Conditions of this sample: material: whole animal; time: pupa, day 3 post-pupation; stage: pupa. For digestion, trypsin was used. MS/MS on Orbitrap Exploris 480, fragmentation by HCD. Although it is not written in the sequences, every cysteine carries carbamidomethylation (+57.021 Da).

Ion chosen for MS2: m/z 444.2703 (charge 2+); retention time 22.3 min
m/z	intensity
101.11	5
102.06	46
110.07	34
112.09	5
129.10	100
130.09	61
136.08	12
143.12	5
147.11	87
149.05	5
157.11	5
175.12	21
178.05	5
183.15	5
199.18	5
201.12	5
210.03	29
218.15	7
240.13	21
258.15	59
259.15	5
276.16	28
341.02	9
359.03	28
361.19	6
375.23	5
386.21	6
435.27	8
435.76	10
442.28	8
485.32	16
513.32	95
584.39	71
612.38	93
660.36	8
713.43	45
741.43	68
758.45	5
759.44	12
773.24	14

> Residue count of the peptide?
8 residues.

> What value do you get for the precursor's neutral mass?
In daltons, 886.526, from (m/z − 1.00728) × 2.

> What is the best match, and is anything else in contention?
1. RIATAVEK	confident, 99%

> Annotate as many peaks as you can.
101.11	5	imm K
102.06	46	imm E
110.07	34	none
112.09	5	imm R-NH3
129.10	100	y1-H2O
130.09	61	y1-NH3
136.08	12	none
143.12	5	none
147.11	87	y1
149.05	5	none
157.11	5	none
175.12	21	none
178.05	5	none
183.15	5	none
199.18	5	none
201.12	5	none
210.03	29	none
218.15	7	none
240.13	21	none
258.15	59	y2-H2O
259.15	5	none
276.16	28	y2
341.02	9	none
359.03	28	none
361.19	6	none
375.23	5	y3
386.21	6	none
435.27	8	p-H2O++
435.76	10	none
442.28	8	b4
485.32	16	a5
513.32	95	b5
584.39	71	a6
612.38	93	b6
660.36	8	none
713.43	45	a7
741.43	68	b7
758.45	5	none
759.44	12	none
773.24	14	none

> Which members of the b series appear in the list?
b4, b5, b6 and b7.

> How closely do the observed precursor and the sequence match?
The theoretical m/z is 444.2691, which gives an error of +2.7 ppm.

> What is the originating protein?
Enolase (100037426, A1YQ87), residues 328 to 335; it is shared, with other genes numbering 2.